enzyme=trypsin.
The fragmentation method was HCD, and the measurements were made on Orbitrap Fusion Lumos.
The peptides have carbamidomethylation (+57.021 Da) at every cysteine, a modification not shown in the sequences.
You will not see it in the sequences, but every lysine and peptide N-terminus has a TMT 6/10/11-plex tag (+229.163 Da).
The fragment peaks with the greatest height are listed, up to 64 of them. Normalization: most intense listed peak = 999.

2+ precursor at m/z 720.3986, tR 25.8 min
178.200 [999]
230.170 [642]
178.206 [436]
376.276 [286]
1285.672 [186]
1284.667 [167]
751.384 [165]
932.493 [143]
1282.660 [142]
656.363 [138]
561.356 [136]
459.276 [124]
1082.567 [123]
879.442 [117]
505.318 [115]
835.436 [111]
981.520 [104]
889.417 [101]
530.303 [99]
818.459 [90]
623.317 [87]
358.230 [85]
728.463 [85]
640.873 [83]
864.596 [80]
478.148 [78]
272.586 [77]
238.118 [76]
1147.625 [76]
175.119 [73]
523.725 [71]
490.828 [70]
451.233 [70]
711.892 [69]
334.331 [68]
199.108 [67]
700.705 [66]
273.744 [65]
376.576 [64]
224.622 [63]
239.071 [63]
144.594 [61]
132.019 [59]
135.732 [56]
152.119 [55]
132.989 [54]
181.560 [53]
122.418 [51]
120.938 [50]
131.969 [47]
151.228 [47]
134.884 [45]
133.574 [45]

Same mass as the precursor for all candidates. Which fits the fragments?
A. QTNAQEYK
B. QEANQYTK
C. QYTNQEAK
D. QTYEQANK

D

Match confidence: confident
Explained peaks: cleaved tag = 230.17; y1 = 376.28; b4 = 751.38; y3 = 561.36; b2 = 459.28; y7 = 1082.57; b5 = 879.44; y6 = 981.52; y5 = 818.46; b1 = 358.23; parent-17(2+) = 711.89